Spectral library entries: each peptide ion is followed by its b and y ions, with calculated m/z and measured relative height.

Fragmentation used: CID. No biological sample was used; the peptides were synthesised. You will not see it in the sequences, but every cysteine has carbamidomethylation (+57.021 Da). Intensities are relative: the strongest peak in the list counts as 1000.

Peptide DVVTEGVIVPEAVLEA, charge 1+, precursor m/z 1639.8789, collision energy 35
502.2871: 4 [y5]
544.2613: 3 [b5]
601.2828: 13 [b6]
631.3297: 1 [y6]
700.3512: 94 [b7]
728.3825: 957 [y7]
813.4352: 294 [b8]
827.4509: 250 [y8]
912.5037: 751 [b9]
940.5350: 93 [y9]
1009.5565: 15 [b10]
1039.6034: 22 [y10]
1096.6249: 98 [y11]
1138.5990: 36 [b11]
1209.6361: 228 [b12]
1225.6675: 35 [y12]
1308.7046: 524 [b13]
1326.7151: 69 [y13]
1421.7886: 457 [b14]
1425.7836: 29 [y14]
1524.8519: 8 [y15]
1550.8312: 1000 [b15]

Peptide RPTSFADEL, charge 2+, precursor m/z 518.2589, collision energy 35
254.1611: 57 [b2]
261.1445: 48 [y2]
295.1583: 1 [b5++]
330.6768: 9 [b6++]
355.2088: 14 [b3]
376.1714: 39 [y3]
388.1903: 97 [b7++]
442.2408: 29 [b4]
447.2086: 23 [y4]
452.7116: 1000 [b8++]
589.3093: 65 [b5]
594.2770: 11 [y5]
660.3464: 136 [b6]
681.3090: 9 [y6]
775.3734: 190 [b7]
782.3567: 20 [y7]
879.4094: 1 [y8]
904.4159: 328 [b8]

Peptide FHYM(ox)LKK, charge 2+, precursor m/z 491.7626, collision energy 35
147.1128: 50 [y1]
268.1673: 212 [y4++]
275.2078: 29 [y2]
285.1346: 752 [b2]
388.2918: 31 [y3]
418.2284: 383 [y6++]
418.7098: 383 [b6++]
448.1979: 80 [b3]
535.3272: 69 [y4]
595.2333: 53 [b4]
698.3906: 1000 [y5]
708.3174: 183 [b5]
835.4495: 22 [y6]
836.4124: 335 [b6]

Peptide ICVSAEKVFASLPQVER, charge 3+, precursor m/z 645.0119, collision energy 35
202.1186: 1 [y3++]
266.1479: 2 [y4++]
274.1220: 74 [b2]
304.1616: 7 [y2]
314.6743: 119 [y5++]
371.2163: 21 [y6++]
373.1904: 42 [b3]
394.7022: 2 [b7++]
403.2299: 20 [y3]
414.7323: 8 [y7++]
444.2364: 13 [b8++]
450.2509: 8 [y8++]
460.2224: 11 [b4]
517.7706: 39 [b9++]
523.7851: 18 [y9++]
531.2595: 47 [b5]
531.2885: 47 [y4]
553.2892: 42 [b10++]
573.3193: 17 [y10++]
596.8052: 104 [b11++]
628.3413: 1000 [y5]
637.3668: 11 [y11++]
653.3472: 78 [b12++]
660.3021: 43 [b6]
701.8736: 31 [b13++]
701.8881: 31 [y12++]
737.4066: 39 [y13++]
741.4254: 38 [y6]
765.9029: 8 [b14++]
780.9227: 283 [y14++]
788.3971: 17 [b7]
815.4371: 10 [b15++]
828.4574: 99 [y7]
830.4568: 578 [y15++]
879.9584: 6 [b16++]
887.4655: 35 [b8]
899.4945: 59 [y8]
910.4722: 57 [y16++]
1034.5339: 17 [b9]
1046.5629: 29 [y9]
1105.5710: 17 [b10]
1145.6313: 4 [y10]
1192.6030: 22 [b11]
1273.7263: 1 [y11]
1305.6871: 32 [b12]
1560.8380: 1 [y14]

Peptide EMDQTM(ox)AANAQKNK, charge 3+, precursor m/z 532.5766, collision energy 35
195.1290: 11 [y3++]
259.1583: 11 [y4++]
261.0904: 21 [b2]
261.1557: 21 [y2]
294.6768: 33 [y5++]
351.6983: 107 [y6++]
376.1173: 4 [b3]
387.2169: 68 [y7++]
389.2507: 14 [y3]
422.7354: 239 [y8++]
496.2531: 298 [y9++]
504.1759: 16 [b4]
517.3093: 24 [y4]
546.7770: 1000 [y10++]
588.3464: 24 [y5]
605.2236: 12 [b5]
610.8062: 177 [y11++]
668.2870: 861 [b12++]
668.3197: 861 [y12++]
702.3893: 8 [y6]
725.3085: 12 [b13++]
752.2590: 1 [b6]
823.2961: 3 [b7]
844.4636: 2 [y8]
991.4990: 2 [y9]